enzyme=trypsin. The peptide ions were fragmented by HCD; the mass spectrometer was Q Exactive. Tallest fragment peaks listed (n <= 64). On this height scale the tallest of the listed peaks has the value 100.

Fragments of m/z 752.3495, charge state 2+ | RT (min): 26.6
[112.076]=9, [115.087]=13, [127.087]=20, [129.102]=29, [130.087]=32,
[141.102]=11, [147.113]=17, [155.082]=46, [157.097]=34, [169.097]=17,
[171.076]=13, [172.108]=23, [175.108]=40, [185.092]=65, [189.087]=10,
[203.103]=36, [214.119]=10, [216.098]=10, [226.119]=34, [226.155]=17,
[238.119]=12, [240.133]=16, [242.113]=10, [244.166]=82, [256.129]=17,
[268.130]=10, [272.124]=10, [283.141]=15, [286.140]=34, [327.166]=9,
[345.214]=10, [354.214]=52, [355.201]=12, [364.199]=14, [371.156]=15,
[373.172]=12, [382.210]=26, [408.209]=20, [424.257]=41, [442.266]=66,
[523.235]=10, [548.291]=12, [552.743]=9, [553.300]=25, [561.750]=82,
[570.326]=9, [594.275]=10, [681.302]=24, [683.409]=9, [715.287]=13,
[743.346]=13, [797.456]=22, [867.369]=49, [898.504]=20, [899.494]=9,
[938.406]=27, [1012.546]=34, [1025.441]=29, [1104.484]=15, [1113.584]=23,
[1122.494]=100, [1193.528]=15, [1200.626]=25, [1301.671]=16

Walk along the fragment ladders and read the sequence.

The uncharged mass of the precursor at m/z 752.3495 (2+) is 1502.684 Da.

From a start of water plus a proton (19.018), the y ions read from the C-terminal end:
y1 147.113: +128.095 = K
y ion 408.209: +261.096 = possibly F + N, or M(+15.99) + N
y ion 523.235: +115.026 = D
y ion 594.275: +71.040 = A
y ion 681.302: +87.027 = S
y ion 867.369: +186.067 = possibly W, or A + D, or E + G
y ion 938.406: +71.037 = A
y ion 1025.441: +87.035 = S
y ion 1122.494: +97.053 = P
y ion 1193.528: +71.034 = A
From the last y ion up to MH+: 310.16 = a gap of unknown composition

With a proton (1.007) as the starting point, the b ladder from the N-terminus reads:
b ion 157.097: +156.090 = possibly R, or G + V
b ion 214.119: +57.022 = G
b ion 382.210: +168.091 = possibly A + P

Given the precursor mass, the b ion at 214.119 and the y ion at 1193.528 break bonds that are 97.05 apart: P

Partial sequence: [gap 156.090]GPAPSA[gap 186.067]SAD[gap 261.096]K.

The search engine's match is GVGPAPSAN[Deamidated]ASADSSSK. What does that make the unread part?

- GV: calculated 156.090, observed 156.090
- N[Deamidated]A: calculated 186.064, observed 186.067
- SSS: calculated 261.096, observed 261.096
Total: 1502.685 Da calculated, 1502.684 Da from the precursor.

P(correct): 0.95
Fragment assignments:
a(2) 129.102
y(1)-17 130.087
y(1) 147.113
b(2) 157.097
b(3) 214.119
internal-GPA 226.119
internal-APS-18 238.119
internal-APS 256.129
internal-APSA 327.166
a(5) 354.214
b(5)-18 364.199
internal-PSAN[Deamidated] 371.156
b(5) 382.210
y(4) 408.209
y(5) 523.235
y(12)-18^2 552.743
y(12)^2 561.750
y(6) 594.275
y(7) 681.302
prec-18^2 743.346
y(9) 867.369
y(10) 938.406
y(11) 1025.441
y(12)-18 1104.484
y(12) 1122.494
y(13) 1193.528